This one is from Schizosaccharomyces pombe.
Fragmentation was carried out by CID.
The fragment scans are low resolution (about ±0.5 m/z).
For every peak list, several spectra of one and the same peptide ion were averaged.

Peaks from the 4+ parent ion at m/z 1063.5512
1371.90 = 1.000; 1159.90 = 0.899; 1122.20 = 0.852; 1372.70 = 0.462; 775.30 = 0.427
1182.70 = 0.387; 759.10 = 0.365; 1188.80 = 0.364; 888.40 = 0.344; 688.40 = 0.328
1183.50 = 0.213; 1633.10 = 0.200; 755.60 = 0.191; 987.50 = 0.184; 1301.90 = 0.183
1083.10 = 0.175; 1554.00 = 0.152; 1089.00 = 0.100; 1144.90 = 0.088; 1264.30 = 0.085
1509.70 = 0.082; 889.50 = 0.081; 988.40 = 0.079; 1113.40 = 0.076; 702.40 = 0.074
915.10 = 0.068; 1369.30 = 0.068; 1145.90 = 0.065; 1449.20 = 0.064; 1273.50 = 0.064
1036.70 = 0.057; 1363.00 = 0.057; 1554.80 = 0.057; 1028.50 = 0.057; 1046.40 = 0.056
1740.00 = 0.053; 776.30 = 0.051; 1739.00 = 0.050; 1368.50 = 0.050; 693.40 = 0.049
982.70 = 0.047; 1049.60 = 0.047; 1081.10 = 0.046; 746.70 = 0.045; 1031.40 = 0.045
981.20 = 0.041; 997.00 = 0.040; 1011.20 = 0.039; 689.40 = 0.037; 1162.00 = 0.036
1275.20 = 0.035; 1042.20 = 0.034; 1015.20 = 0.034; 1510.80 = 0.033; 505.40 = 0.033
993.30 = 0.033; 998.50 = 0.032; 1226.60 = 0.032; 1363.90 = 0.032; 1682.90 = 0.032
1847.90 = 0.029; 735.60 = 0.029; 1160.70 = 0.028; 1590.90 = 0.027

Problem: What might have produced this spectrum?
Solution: Q(-17.03)AILQHKPVYIEIPTNM(+15.99)ANQPC(+57.02)PVPGPISAVISPEISDK
Match probability: 0.99
Alternative assignments: none close

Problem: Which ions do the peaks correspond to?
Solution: {"y6": 688.40, "y6 isotope": 689.40, "b12++": 702.40, "y15++": 755.60, "b13++": 759.10, "y7": 775.30, "y7 isotope": 776.30, "y8": 888.40, "y8 isotope": 889.50, "y9": 987.50, "y9 isotope": 988.40, "b9": 998.50, "b19++": 1081.10, "b30+++": 1089.00, "b31+++": 1122.20, "b20++": 1144.90, "b32+++": 1159.90, "b33+++": 1188.80, "b22++": 1273.50, "b36+++": 1301.90, "b24++": 1371.90, "b26++": 1449.20, "y15": 1509.70, "y15 isotope": 1510.80, "b28++": 1554.00, "y16-H2O": 1590.90, "b30++": 1633.10, "b32++": 1739.00, "y18-H2O": 1847.90}

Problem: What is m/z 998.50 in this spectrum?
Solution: m/z 998.50 represents b9, namely the first 9 residues (QAILQHKPV), charge 1+.

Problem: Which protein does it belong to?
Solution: Probable pyruvate decarboxylase Pdc101 (pdc101, Q92345), residues 160 to 198.

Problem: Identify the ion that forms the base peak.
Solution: The ion observed at m/z 1371.90 is b24++. It represents the first 24 residues (QAILQHKPVYIEIPTNMANQPCPV), charge 2+.

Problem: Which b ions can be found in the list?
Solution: b9, b12, b13, b19, b20, b22, b24, b26, b28, b30, b31, b32, b33 and b36.